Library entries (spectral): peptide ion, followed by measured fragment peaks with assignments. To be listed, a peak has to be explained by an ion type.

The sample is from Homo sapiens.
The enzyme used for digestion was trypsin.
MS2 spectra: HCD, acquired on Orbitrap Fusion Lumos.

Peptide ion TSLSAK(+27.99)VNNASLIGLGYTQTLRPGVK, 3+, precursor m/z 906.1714
161.09 58 "a2"
187.14 110 "int TL-CO"
189.09 182 "b2"
201.12 96 "int SL"
215.14 75 "int TL"
284.16 241 "b3-H2O"
315.16 140 "int SAK(+27.99)"
371.19 100 "b4-H2O"
389.20 72 "b4"
400.25 118 "y4"
442.23 68 "b5-H2O"
598.32 111 "b6-H2O"
669.43 81 "y6"
770.48 72 "y7"
843.47 99 "y24+++"
900.49 94 "precursor-NH3+++"
944.53 163 "y18++"
999.58 103 "y9"
1001.55 999 "y19++"
1051.08 803 "y20++"
1129.13 460 "y21++"
1164.65 498 "y22++"
1199.66 145 "y23-NH3++"
1208.16 663 "y23++"
1219.67 211 "y11"
1264.71 112 "y24++"
1389.77 448 "y13"
Probability correct: 0.90